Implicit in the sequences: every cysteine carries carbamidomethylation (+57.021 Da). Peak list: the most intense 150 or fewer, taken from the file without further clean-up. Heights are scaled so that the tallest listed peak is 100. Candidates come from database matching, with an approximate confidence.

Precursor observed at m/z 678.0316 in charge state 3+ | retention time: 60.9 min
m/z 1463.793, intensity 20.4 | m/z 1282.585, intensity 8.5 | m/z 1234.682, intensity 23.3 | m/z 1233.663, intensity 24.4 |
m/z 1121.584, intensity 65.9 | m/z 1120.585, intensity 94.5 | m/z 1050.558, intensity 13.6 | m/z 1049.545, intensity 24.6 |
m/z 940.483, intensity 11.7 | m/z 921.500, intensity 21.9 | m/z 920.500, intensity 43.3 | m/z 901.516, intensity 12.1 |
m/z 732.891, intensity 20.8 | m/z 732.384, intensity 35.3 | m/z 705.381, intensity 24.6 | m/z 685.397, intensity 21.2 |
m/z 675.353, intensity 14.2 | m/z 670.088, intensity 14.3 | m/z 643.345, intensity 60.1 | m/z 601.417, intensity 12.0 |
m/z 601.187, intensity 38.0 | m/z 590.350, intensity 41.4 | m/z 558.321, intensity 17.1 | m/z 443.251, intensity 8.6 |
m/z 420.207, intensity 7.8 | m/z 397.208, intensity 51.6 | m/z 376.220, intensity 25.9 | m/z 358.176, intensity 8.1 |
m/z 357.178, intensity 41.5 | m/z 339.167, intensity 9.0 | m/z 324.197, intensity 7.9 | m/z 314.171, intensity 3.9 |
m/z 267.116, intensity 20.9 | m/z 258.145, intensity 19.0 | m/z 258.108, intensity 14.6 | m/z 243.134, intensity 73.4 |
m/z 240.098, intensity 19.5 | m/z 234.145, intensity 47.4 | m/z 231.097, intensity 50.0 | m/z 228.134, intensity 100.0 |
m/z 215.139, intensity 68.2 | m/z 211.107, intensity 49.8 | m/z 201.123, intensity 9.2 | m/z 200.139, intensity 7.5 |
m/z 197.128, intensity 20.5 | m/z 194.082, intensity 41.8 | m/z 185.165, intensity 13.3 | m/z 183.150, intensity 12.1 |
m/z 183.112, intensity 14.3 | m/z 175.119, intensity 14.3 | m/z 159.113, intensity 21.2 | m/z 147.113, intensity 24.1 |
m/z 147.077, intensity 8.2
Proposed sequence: VQELVTELAESKDTLTQK
Confidence: secure
Other candidates: none
PTMs: none
Monoisotopic mass: 2031.0736 Da
Bonds covered: 11 of 17
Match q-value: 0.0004
Peak identities: 147.11 [y1], 376.22 [y3], 590.35 [y5], 705.38 [y6], 920.50 [y8], 1049.55 [y9], 1120.59 [y10], 1233.66 [y11], 732.38 [y13 2+], 228.13 [b2], 357.18 [b3], 258.15 [y2-NH3], 211.11 [b2-NH3], 339.17 [b3-H2O], 200.14 [a2], 183.11 [internal-VT-H2O], 197.13 [internal-TL-H2O], 201.12 [internal-VT], 215.14 [internal-TL], 231.10 [internal-TE], 240.10 [internal-QE-H2O], 243.13 [internal-EL], 258.11 [internal-QE], 314.17 [internal-ELA], 443.25 [internal-ELVT], 732.89 [y13 2+ iso1], 921.50 [y8 iso1], 1121.58 [y10 iso1]

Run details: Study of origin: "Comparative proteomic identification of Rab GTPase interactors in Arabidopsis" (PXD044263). The biological material was derived from Arabidopsis thaliana. Digestion was done with trypsin. Measurements were performed with Q Exactive as the instrument.